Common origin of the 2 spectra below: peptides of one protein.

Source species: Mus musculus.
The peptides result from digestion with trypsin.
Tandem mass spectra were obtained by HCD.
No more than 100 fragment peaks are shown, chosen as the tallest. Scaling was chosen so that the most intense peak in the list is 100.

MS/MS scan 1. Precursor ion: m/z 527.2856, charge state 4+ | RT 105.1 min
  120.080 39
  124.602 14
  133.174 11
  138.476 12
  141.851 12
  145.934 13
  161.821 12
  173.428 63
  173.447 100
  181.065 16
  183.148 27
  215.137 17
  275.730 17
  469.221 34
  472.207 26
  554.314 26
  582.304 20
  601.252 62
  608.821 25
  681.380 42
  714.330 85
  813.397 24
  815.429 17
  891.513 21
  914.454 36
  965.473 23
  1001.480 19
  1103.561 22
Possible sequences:
* FPSHIVPILTSTVIEC(cam)HR - 0.99
Explained peaks:
mz,ion
714.330,y_5
601.252,y_4
681.380,b_6
120.080,imm. F
914.454,y_7
469.221,b_4
472.207,y_3
813.397,y_6
891.513,b_8
582.304,b_5
1001.480,y_8
215.137,int LT

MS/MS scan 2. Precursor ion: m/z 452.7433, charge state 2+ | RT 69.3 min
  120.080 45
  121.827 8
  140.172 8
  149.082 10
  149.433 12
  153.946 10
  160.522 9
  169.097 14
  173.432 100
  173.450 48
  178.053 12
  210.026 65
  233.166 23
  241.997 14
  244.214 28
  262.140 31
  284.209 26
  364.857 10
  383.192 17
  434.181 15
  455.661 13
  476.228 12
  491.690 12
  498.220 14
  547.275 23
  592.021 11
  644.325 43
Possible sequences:
* LFPAVDDK - 0.99
Explained peaks:
mz,ion
120.080,imm. F
644.325,y_6
262.140,y_2
233.166,a_2
547.275,y_5
383.192,int PAVD
498.220,int PAVDD
476.228,y_4

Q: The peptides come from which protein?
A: WD repeat-containing protein 19 (Wdr19, Q3UGF1).

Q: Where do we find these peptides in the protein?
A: LFPAVDDK (468-475), FPSHIVPILTSTVIECHR (1186-1203).

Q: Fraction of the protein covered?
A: Out of 1341 residues, 26; that is 2%.